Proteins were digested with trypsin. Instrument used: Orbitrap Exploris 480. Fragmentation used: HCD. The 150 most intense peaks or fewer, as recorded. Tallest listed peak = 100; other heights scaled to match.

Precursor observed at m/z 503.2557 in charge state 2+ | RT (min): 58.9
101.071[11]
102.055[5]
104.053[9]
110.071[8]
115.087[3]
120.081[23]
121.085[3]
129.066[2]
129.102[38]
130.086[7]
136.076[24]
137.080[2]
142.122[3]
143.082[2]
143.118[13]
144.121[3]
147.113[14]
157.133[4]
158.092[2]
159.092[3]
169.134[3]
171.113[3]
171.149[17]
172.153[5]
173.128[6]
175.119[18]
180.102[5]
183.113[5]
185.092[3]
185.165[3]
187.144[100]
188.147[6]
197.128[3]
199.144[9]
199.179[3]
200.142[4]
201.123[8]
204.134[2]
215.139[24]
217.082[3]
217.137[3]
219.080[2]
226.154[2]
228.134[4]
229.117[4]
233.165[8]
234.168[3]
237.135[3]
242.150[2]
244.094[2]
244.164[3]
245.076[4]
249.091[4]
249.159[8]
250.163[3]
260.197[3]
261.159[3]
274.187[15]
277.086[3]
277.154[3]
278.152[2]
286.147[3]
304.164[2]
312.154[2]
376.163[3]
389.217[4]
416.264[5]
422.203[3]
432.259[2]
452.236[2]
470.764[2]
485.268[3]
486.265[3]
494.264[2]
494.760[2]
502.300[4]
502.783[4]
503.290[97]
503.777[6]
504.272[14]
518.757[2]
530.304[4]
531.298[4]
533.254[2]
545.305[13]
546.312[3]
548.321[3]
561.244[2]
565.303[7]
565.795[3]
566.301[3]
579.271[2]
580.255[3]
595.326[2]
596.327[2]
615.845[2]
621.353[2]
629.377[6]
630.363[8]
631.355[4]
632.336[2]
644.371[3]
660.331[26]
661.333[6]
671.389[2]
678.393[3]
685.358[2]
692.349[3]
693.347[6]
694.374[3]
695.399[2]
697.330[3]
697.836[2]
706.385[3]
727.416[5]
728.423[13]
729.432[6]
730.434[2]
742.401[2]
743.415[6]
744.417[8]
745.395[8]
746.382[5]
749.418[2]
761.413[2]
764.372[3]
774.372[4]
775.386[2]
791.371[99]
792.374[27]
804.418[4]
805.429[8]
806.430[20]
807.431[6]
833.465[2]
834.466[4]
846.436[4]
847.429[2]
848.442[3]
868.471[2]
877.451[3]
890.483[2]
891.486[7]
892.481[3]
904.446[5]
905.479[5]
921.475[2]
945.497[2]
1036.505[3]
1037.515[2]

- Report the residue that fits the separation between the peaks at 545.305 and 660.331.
  The residue mass of aspartate (D) is 115.027, which matches the gap of 115.026.

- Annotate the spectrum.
  101.071 -> imm Q | 102.055 -> imm E | 104.053 -> imm M | 158.092 -> y1-NH3 | 175.119 -> y1 | 187.144 -> a2 | 188.147 -> a2 iso1 | 197.128 -> b2-H2O | 215.139 -> b2 | 416.264 -> y3 | 545.305 -> y4 | 546.312 -> y4 iso1 | 660.331 -> y5 | 661.333 -> y5 iso1 | 791.371 -> y6 | 792.374 -> y6 iso1

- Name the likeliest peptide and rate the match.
  TIMDELQR, 99%
Probably mixed in: LDELDENFVKER, charge 3, m/z 502.92; its peaks: 229.117 -> b2 | 304.164 -> y2 | 432.259 -> y3 | 678.393 -> y5 | 921.475 -> y7 | 1036.505 -> y8